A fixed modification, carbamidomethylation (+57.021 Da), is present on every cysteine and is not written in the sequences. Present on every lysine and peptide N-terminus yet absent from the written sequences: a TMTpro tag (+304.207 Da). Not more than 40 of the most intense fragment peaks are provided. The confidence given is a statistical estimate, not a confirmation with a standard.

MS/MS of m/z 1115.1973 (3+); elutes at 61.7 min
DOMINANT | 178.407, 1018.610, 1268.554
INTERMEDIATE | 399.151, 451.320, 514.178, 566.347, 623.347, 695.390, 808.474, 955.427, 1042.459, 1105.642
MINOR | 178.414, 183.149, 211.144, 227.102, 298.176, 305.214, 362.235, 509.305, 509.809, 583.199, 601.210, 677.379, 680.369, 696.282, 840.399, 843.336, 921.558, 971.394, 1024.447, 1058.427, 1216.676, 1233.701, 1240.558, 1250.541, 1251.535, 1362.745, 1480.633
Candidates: {"GFNGCDSPEPDGEDSLEQSPLLEDK": "firm, 99%"}
Modified residues: only the fixed ones
Chemical formula: C129[13C]14H221N31[15N]4O54S
Cleavages seen: 18 of 24
Source protein: Myocyte-specific enhancer factor 2D (MEF2D, Q14814)
Protein positions: 92-116
Species: Homo sapiens
Stretches of unproven order: P8-E9, P10-D11, G12-L16
Peak assignments:
183.149: internal-PL-28
211.144: internal-PL
227.102: internal-PE
298.176: internal-SPL
305.214: whole tag
362.235: b1
399.151: internal-EPDG
451.320: y1
509.305: b2
509.809: y6^2+
514.178: internal-PDGED
566.347: y2
601.210: internal-PDGEDS
623.347: b3
677.379: y3-18
680.369: b4
695.390: y3
808.474: y4
840.399: b5
921.558: y5
955.427: b6
1018.610: y6
1024.447: b7-18
1042.459: b7
1105.642: y7
1216.676: y8-17
1233.701: y8
1240.558: a9
1250.541: b9-18
1251.535: b9-17
1268.554: b9
1362.745: y9
1480.633: b11

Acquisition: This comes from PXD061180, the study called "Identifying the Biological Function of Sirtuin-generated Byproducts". Derived from Homo sapiens. HCT116 NP-40 lysates treated 30 min with 1 mM metabolite or water, heated 48-58 °C, soluble fraction pooled, SP3 trypsin/LysC digestion, TMTpro labelling, basic RP fractionation (12 fractions), nanoLC-MS/MS on Orbitrap Fusion Lumos, HCD MS2. Sample details: strain: HCT116; material: cell lysate; extract: soluble fraction after 48-58 °C heat gradient; multiplexed treatments: water control, O-acetyl-ADP-ribose, ADP-ribose, nicotinamide, NAD, AMP (1 mM each). Protease used: trypsin. Instrument and fragmentation method: Orbitrap Fusion Lumos, HCD.